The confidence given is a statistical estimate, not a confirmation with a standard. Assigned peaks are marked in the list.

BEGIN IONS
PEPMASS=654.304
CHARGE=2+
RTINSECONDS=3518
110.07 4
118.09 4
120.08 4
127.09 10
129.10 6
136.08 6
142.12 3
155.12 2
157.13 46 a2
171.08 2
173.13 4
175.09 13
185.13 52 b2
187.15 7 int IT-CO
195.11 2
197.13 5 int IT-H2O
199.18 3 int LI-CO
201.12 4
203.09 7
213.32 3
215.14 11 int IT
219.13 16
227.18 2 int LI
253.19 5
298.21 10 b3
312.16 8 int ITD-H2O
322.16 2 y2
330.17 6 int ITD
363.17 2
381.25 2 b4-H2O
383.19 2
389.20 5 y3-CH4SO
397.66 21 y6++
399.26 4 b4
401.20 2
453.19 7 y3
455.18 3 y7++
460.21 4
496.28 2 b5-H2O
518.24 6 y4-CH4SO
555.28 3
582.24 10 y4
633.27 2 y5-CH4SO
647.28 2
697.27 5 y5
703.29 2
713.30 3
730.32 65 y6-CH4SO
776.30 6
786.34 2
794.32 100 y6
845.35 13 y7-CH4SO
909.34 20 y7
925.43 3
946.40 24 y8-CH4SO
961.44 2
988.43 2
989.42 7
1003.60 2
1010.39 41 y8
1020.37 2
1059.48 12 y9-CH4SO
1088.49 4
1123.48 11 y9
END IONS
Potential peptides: {"ALITDPDEMRM(+15.99)": "likely, 75%", "ALITDPDEM(+15.99)RM": "long shot, 25%"}
Same sequence; the site is what is uncertain.
Protein's organism: Homo sapiens
Precursor neutral mass: 1306.593 Da

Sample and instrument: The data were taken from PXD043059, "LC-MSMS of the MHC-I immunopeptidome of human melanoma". The sample comes from Homo sapiens. The sample: extract: MHC class I immunoprecipitated peptides. Peptides analyzed as is, no protease digest. Measurements were performed with orbitrap as the instrument.